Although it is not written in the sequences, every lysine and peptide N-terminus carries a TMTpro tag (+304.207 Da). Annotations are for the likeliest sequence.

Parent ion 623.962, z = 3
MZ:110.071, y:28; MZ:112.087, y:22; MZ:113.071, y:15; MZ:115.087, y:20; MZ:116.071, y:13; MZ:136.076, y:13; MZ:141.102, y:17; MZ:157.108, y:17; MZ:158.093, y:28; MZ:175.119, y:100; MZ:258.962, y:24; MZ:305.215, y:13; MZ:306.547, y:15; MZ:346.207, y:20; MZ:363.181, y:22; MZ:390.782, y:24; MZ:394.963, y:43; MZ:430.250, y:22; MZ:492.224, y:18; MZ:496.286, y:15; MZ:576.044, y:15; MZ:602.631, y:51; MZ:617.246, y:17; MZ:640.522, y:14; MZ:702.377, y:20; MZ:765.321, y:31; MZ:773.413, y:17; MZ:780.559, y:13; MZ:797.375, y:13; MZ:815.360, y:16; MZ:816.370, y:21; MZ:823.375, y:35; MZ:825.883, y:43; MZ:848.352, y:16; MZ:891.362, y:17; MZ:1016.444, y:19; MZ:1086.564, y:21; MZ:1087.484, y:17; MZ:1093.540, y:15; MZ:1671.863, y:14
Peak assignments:
- y(1), 175.119
- y(3), 363.181
- y(4), 492.224
- y(7), 765.321
- y(1)-H2O, 157.108
- y(1)-NH3, 158.093
- y(8)-CH4SO, 848.352
- y(10)-CH4SO, 1016.444
- y(11)-CH4SO, 1087.484
- b(3)-NH3, 702.377
- b(4)-NH3, 773.413
- prec-CH4SO(3+), 602.631
- imm R-NH3, 112.087
- cleaved tag, 305.215
What it could be:
1. EREAPAM[Oxidation]GSEEGMR (prob. 0.90)
Modified residues: oxidation on M7
Formula: C68[13C]7H125N21[15N]2O28S2
Calculated monoisotopic mass: 1868.8681 Da
Bond coverage: 4 of 13
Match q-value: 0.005
Organism: Homo sapiens
Order not shown by the fragments: E1-M7, G8-E10, G12-M13

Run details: The sample comes from Homo sapiens. Enzymatic digestion was performed using trypsin. Measured on Orbitrap Exploris 480 (HCD).